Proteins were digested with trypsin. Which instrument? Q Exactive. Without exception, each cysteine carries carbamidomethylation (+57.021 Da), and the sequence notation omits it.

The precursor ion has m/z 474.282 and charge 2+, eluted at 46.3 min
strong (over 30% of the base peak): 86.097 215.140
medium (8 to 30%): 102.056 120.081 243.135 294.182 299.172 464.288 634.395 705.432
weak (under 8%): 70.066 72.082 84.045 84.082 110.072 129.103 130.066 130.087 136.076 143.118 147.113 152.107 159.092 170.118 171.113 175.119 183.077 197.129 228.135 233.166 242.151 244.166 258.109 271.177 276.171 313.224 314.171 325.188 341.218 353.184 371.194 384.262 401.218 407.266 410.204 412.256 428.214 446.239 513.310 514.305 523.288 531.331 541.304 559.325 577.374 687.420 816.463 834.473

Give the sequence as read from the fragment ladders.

In neutral form, the 2+ precursor at m/z 474.282 has a mass of 946.549 Da.

Stepping through the y ions from the C-terminus, beginning from water plus a proton (19.018):
y1 147.113: +128.095 = K
y2 294.182: +147.069 = F
y3 407.266: +113.084 = L/I
y4 464.288: +57.022 = G
y5 577.374: +113.086 = L/I
y6 634.395: +57.021 = G
y7 705.432: +71.037 = A
y8 834.473: +129.041 = E
Beyond the last y ion, up to the whole peptide (MH+): 113.08 = L/I

Reading the b ions from the N-terminus, with a proton (1.007) as the start:
b2 243.135: +242.128 = possibly E + L/I, or K + N (order not shown)
b3 314.171: +71.036 = A
b4 371.194: +57.023 = G
b6 541.304: +170.110 = possibly A + V, or G + L/I (order not shown)
From the final b ion to the whole peptide (MH+ minus water): 388.24 = an unassigned stretch

The sequence assigned to this spectrum is LEAGIGIFK, and its computed mass is 946.549 Da. The ladders do not distinguish L from I.

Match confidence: very high
Explained peaks: 84.05 = Imm-E-H2O, 84.08 = Imm-K-NH3, 86.10 = Imm-L/I, 102.06 = Imm-E, 120.08 = Imm-F, 129.10 = y1-H2O, 130.09 = y1-NH3, 143.12 = int GI-CO, 147.11 = y1, 171.11 = int GI, 215.14 = a2, 228.14 = int GIG, 242.15 = int AGI, 243.14 = b2, 258.11 = int EAG, 276.17 = y2-H2O, 294.18 = y2, 299.17 = int AGIG, 314.17 = b3, 341.22 = int GIGI, 353.18 = b4-H2O, 371.19 = b4, 407.27 = y3, 464.29 = y4, 523.29 = b6-H2O, 541.30 = b6, 577.37 = y5, 634.40 = y6, 705.43 = y7, 816.46 = y8-H2O, 834.47 = y8